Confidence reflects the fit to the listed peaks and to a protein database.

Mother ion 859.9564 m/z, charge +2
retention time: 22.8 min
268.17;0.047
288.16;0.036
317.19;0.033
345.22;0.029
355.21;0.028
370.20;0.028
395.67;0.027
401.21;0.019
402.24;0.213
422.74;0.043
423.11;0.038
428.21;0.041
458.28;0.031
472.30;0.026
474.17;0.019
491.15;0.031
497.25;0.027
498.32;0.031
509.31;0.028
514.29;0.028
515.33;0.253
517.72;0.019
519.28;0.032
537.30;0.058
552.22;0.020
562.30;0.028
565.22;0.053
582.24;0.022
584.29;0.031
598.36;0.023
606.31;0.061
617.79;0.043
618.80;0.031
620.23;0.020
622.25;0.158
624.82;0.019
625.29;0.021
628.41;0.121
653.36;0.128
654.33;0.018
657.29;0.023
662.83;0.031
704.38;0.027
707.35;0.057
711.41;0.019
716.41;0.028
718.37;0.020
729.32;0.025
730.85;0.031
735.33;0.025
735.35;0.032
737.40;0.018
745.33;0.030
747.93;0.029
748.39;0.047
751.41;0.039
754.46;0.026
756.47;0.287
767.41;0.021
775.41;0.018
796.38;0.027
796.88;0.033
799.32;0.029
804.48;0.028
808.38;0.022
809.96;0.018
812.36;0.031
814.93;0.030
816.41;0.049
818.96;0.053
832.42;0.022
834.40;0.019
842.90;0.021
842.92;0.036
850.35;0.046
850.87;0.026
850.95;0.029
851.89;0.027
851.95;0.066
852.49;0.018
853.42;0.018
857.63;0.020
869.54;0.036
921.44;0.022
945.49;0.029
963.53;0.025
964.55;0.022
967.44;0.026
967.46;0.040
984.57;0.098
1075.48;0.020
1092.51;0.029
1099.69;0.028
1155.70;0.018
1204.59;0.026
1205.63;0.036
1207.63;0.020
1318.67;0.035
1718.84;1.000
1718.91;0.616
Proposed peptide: IKDC[Trioxidation]GGIDLQILGIGR
Certainty: 80%
Precursor neutral mass: 1717.898 Da
Peak assignments: y(3) +IGR (345.22), y(4) +G (402.24), y(5) +L (515.33), y(6) +I (628.41), y(7) +Q (756.47), y(8) +L (869.54), y(9) +D (984.57), b(5) (565.22), b(6) +G (622.25), b(7) +I (735.33), b(8) +D (850.35), b(11) +LQI (1204.59), y(14)-NH3²⁺ (730.85), precursor-H2O²⁺ (850.95), precursor (1718.91)

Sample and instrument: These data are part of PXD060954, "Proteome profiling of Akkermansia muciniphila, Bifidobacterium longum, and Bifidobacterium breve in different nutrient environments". The sample was obtained from Akkermansia muciniphila ATCC BAA-835. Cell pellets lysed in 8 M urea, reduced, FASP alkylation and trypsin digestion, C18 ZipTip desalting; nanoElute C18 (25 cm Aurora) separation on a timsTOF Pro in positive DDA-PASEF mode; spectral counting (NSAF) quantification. Sample conditions: strain: ATCC BAA-835; treatment: monoculture; medium: BHI base medium; material: cell pellet; time: 24 h. enzyme=trypsin. Mass spectrometer: timsTOF Pro.